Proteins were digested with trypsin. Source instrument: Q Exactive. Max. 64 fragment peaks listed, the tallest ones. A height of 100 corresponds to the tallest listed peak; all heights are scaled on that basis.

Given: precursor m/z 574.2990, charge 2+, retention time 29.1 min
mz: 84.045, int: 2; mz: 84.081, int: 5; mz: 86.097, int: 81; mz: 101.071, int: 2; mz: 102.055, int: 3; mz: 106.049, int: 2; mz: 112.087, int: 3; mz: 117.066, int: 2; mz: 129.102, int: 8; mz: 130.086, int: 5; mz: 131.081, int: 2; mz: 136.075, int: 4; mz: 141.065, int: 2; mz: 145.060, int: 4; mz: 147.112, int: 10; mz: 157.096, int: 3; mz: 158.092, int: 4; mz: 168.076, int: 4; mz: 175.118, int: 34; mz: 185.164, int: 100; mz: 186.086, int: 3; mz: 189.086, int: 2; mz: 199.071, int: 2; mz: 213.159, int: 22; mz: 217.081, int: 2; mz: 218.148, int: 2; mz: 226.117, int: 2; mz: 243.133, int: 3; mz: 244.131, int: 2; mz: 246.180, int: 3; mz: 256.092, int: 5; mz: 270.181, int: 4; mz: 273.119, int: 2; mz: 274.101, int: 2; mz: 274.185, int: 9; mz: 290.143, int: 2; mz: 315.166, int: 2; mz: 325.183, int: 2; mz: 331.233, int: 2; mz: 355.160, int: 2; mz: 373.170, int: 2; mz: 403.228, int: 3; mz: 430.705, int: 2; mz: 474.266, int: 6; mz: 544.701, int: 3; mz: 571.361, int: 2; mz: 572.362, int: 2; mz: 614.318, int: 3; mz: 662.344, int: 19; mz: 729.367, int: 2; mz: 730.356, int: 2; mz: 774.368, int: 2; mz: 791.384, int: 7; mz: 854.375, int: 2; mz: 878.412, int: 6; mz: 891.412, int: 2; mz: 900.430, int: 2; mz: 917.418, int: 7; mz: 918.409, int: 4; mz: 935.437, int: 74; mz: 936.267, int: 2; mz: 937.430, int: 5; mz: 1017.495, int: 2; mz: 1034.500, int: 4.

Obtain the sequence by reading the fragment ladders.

From precursor m/z 574.2990 and charge 2+, the neutral mass comes to 1146.583 Da.

Reading from the C-terminal end, the y series starts at water plus a proton (19.018):
y1 175.118: +156.100 = R
y2 290.143: +115.025 = D
y3 403.228: +113.085 = L/I
y4 474.266: +71.038 = A
y6 662.344: +188.078 = a gap that may be G + M, or S + T (this step gives no order)
y7 791.384: +129.040 = E
y8 878.412: +87.028 = S
y9 935.437: +57.025 = G
y10 1034.500: +99.063 = V
How far from the last y ion to MH+? 113.09 = L/I

b ions, from the N-terminus, starting at a proton (1.007):
b2 213.159: +212.152 = a gap that may be L/I + V (this step gives no order)
b3 270.181: +57.022 = G

From these steps alone: LVGSE[188.078 Da]ALDR. L = Leu or Ile.

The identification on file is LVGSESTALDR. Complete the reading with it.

188.078: ST, 188.080 by calculation
Calculated mass 1146.588 Da; observed 1146.583 Da.

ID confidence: 0.99
Peak assignments:
E-H2O immonium 84.045
L/I immonium 86.097
E immonium 102.055
R-NH3 immonium 112.087
GS-CO internal 117.066
VG-CO internal 129.102
GS internal 145.060
VG internal 157.096
y1-NH3 158.092
y1 175.118
a2 185.164
ST internal 189.086
SE-H2O internal 199.071
b2 213.159
SE internal 217.081
GSE-H2O internal 256.092
b3 270.181
y2-NH3 273.119
GSE internal 274.101
y2 290.143
VGSE internal 373.170
y3 403.228
y8-H2O^2+ 430.705
y4 474.266
y6 662.344
y7 791.384
y8 878.412
y9-NH3 918.409
y9 935.437
y10 1034.500